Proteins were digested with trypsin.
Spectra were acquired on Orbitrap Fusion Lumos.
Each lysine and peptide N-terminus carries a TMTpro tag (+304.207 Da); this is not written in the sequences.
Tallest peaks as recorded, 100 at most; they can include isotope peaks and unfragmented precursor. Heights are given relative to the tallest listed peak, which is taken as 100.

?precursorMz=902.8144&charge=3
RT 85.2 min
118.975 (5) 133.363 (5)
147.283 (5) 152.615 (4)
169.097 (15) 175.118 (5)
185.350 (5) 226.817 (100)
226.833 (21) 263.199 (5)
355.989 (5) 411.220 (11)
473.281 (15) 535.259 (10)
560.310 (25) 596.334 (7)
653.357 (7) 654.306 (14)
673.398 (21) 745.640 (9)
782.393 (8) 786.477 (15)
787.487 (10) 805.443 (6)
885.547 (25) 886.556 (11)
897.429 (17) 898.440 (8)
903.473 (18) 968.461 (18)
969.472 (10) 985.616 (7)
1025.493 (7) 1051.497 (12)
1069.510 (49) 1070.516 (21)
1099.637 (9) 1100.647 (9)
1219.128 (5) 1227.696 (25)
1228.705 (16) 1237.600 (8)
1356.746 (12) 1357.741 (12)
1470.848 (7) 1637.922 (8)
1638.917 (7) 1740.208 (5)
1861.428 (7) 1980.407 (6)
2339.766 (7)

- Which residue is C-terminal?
  That is arginine (R).

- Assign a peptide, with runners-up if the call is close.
    GFSGEDATPALEGADVVLISAGVAR (prob. 0.99)

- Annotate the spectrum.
  169.097 -> PA internal, 175.118 -> y1, 411.220 -> PALE internal, 473.281 -> y5, 560.310 -> y6, 596.334 -> b3, 653.357 -> b4, 673.398 -> y7, 782.393 -> b5, 786.477 -> y8, 787.487 -> y8 13C, 885.547 -> y9, 886.556 -> y9 13C, 897.429 -> b6, 898.440 -> b6 13C, 968.461 -> b7, 969.472 -> b7 13C, 1051.497 -> b8-H2O, 1069.510 -> b8, 1070.516 -> b8 13C, 1099.637 -> y11, 1100.647 -> y11 13C, 1227.696 -> y13, 1228.705 -> y13 13C, 1237.600 -> b10, 1356.746 -> y14, 1357.741 -> y14 13C, 1637.922 -> y17, 1638.917 -> y17 13C

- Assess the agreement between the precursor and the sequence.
  Error in ppm: +0.6 (calculated m/z 902.8138).